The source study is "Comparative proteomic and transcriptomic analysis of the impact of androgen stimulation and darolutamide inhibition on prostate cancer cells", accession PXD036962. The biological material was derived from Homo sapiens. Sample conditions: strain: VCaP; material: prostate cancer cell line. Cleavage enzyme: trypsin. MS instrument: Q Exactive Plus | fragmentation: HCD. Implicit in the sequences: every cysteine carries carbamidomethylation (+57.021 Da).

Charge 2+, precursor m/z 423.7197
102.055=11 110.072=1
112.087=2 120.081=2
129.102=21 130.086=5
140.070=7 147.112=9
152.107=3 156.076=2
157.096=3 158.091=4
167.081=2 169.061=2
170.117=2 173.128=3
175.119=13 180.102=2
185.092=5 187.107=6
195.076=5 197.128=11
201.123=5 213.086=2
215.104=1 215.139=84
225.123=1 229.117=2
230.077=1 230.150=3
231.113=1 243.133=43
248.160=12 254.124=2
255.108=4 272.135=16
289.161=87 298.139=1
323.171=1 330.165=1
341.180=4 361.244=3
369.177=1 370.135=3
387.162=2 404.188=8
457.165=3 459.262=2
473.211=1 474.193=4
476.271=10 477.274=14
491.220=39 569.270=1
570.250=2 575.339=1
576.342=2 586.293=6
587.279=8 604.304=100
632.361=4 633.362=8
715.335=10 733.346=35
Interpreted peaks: 175.119 -> y(1)+ +R; 289.161 -> y(2)+ +N; 404.188 -> y(3)+ +D; 491.220 -> y(4)+ +S; 604.304 -> y(5)+ +L; 733.346 -> y(6)+ +E; 243.133 -> b(2)+ +LE; 158.091 -> y(1)-NH3+; 272.135 -> y(2)-NH3+; 387.162 -> y(3)-NH3+; 473.211 -> y(4)-H2O+; 474.193 -> y(4)-NH3+; 586.293 -> y(5)-H2O+; 587.279 -> y(5)-NH3+; 715.335 -> y(6)-H2O+; 225.123 -> b(2)-H2O+; 215.139 -> a(2)+; 173.128 -> LS-CO internal; 201.123 -> LS internal; 230.077 -> DN internal; 330.165 -> ELS internal; 102.055 -> immonium E; 112.087 -> immonium R-NH3
ID: LELSDNR, probability 99%
Calculated mass: 845.4243 Da
Intensity explained: 73%
Bonds covered: 6 of 6
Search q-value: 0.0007
Protein's organism: Homo sapiens